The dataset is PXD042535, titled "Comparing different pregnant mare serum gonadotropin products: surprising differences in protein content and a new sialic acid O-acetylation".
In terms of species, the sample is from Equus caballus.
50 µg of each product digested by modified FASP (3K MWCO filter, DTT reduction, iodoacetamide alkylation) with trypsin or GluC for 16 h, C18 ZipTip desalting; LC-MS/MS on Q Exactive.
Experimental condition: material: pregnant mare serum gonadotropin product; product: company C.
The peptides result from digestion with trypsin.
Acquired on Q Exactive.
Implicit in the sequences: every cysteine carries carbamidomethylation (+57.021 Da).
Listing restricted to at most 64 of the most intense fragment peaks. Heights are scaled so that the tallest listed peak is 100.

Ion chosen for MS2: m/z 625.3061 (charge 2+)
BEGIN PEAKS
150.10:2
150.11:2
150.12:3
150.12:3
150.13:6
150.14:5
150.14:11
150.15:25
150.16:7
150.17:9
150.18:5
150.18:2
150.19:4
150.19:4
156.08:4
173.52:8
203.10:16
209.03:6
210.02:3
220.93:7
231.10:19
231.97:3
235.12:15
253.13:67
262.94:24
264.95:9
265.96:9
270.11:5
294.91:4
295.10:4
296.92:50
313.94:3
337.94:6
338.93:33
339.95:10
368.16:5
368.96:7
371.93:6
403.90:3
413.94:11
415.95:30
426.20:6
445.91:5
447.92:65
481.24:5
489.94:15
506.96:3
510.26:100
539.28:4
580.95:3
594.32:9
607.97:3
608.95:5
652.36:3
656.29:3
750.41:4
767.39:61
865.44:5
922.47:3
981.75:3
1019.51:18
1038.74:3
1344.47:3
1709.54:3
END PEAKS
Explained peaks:
156.08  y1 +H
253.13  y2 +P
368.16  y3 +D
481.24  y4 +L
594.32  y5 +L
750.41  y7 +GV
865.44  y8 +D
922.47  y9 +G
1019.51  y10 +P
510.26  y10++
231.10  b2 +TE
656.29  b7
235.12  y2-H2O
203.10  a2
270.11  int(PGD)
426.20  int(PGDGV)
539.28  int(PGDGVL)
Best candidate: TEPGDGVLLDPH, probability 0.99
Theoretical neutral mass: 1248.5986 Da | Precursor error: -0.8 ppm | Share of listed intensity explained: 37% | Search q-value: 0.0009 | Observed mass: 1248.598 Da | Peptide ends: one end was not made by the enzyme